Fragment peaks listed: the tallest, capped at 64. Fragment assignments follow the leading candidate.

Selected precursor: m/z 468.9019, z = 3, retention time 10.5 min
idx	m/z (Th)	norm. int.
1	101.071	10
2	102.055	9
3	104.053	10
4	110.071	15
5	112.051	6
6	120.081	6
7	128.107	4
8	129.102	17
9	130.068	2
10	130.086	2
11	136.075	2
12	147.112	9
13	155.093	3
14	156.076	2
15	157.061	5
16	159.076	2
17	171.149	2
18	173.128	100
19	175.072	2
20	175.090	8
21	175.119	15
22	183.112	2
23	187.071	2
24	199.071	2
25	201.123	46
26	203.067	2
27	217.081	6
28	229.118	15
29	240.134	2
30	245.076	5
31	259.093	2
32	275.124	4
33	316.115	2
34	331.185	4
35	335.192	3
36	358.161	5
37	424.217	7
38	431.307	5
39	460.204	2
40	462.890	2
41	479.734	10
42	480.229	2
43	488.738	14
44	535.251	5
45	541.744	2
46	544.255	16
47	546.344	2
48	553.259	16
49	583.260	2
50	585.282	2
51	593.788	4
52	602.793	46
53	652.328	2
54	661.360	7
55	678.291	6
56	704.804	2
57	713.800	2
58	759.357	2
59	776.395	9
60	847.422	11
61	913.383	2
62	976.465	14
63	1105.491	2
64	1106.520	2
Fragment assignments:
175.119  y1 +R
431.307  y3 +KK
661.360  y5 +DD
331.185  y5²⁺
776.395  y6 +D
847.422  y7 +A
424.217  y7²⁺
976.465  y8 +E
488.738  y8²⁺
553.259  y9²⁺ +E
602.793  y10²⁺ +V
652.328  y11²⁺ +V
201.123  b2 +TV
759.357  y6-NH3
479.734  y8-H2O²⁺
480.229  y8-NH3²⁺
544.255  y9-H2O²⁺
593.788  y10-H2O²⁺
183.112  b2-H2O
173.128  a2
159.076  AD-CO internal
187.071  AD internal
229.118  VE internal
259.093  EE internal
316.115  EAD internal
358.161  VEE internal
102.055  imm. E
Possible sequences:
  TVVEEADDDKKR, probability 0.90
PTMs: none; Chemical formula: C57H97N17O24; Theoretical neutral mass: 1403.6892 Da; Mass error: -3.8 ppm; Share of listed intensity explained: 70%; Source protein: Beta-catenin-like protein 1 (CTNNBL1, Q8WYA6); Protein's organism: Homo sapiens; Observed mass: 1403.684 Da; Residues the ladder does not order: none

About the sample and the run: The specimen is from Homo sapiens. Sample details: material: peripheral blood mononuclear cell nuclear extract; treatment: none (nuclear proteome); extract: nuclear extract, FASP digest; method: label-free, SAX fractionation; fraction: SAX pH 5. Fragmentation | HCD.